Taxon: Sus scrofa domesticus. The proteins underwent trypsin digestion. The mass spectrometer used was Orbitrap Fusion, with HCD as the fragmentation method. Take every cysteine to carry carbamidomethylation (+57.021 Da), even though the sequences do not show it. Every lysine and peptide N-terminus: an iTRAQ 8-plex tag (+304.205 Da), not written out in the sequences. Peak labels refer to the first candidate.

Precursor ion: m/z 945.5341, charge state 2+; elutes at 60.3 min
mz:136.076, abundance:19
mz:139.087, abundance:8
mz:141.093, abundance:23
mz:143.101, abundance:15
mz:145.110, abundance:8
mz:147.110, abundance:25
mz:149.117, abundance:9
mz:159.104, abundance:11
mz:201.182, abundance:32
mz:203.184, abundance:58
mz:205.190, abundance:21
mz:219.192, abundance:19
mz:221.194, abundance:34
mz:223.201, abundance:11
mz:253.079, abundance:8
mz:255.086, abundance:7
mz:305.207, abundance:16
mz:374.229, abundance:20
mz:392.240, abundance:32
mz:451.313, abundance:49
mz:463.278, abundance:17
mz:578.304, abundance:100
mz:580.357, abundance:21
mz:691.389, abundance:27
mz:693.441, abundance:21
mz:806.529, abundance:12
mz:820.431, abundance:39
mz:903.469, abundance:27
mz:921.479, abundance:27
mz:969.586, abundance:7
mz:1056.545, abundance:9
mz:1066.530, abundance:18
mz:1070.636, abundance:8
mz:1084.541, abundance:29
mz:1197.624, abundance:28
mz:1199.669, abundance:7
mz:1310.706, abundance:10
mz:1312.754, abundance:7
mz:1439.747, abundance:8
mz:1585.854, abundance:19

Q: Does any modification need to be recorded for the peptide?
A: No, none.

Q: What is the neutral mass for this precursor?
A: Using (m/z − 1.00728) × 2, the mass is 1889.054 Da.

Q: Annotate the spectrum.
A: y1 +K at 451.313, y2 +E at 580.357, y3 +L at 693.441, y4 +L at 806.529, y5 +Y at 969.586, y6 +T at 1070.636, y7 +E at 1199.669, y8 +I at 1312.754, b1 +S at 392.240, b2 +A at 463.278, b3 +D at 578.304, b4 +I at 691.389, b5 +E at 820.431, b6 +T at 921.479, b7 +Y at 1084.541, b8 +L at 1197.624, b9 +L at 1310.706, b10 +E at 1439.747, b6-H2O at 903.469, b7-H2O at 1066.530, a7 at 1056.545, immonium Y at 136.076

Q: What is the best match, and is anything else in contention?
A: SADIETYLLEK (99%)

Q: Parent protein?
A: Myosin-2 (MYH2, Q9TV63), residues 263 to 273 (not unique: other genes encoding it, 31).

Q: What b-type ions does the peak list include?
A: b1, b2, b3, b4, b5, b6, b7, b8, b9 and b10.

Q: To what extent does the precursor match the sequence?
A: The calculated m/z equals 945.5376; accordingly, the error equals -3.7 ppm.

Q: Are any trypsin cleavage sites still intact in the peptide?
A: Zero.